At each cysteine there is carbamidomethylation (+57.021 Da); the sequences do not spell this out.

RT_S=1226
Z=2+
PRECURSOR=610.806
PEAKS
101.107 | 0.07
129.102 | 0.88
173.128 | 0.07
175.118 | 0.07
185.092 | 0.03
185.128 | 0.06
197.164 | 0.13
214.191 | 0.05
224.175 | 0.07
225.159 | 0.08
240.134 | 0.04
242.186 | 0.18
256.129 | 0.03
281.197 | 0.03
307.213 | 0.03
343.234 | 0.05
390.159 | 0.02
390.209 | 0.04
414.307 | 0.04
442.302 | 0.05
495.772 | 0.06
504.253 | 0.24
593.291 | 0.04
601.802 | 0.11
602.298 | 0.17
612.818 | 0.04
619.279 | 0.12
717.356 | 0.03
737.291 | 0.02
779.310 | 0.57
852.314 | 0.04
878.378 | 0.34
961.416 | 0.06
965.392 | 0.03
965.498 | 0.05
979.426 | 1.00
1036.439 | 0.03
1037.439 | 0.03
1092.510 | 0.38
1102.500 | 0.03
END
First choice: KLTVCDNSGAR - 0.99
PTMs: only the fixed ones
Molecular formula: C48H85N17O18S
Calculated mass: 1219.5979 Da
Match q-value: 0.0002
Protein: Large ribosomal subunit protein uL14 (rplN, A0A0H5B628)
Taxon: Prevotella intermedia
Measured neutral mass: 1219.597 Da
Ions assigned: a1 = 101.11, y1 = 175.12, a2 = 214.19, b2-18 = 224.18, b2-17 = 225.16, b2 = 242.19, b3 = 343.23, y7(2+) = 390.16, y4 = 390.21, a4 = 414.31, b4 = 442.30, y5 = 504.25, precursor-18(2+) = 601.80, precursor-17(2+) = 602.30, y6 = 619.28, b6 = 717.36, y7 = 779.31, y8 = 878.38, y9-18 = 961.42, y9 = 979.43, y10 = 1092.51

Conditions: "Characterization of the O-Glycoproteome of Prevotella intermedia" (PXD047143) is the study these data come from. The sample originates from Prevotella intermedia ATCC 25611 = DSM 20706. The sample: strain: ATCC 25611. Digested with trypsin. Spectra from Orbitrap Fusion Lumos.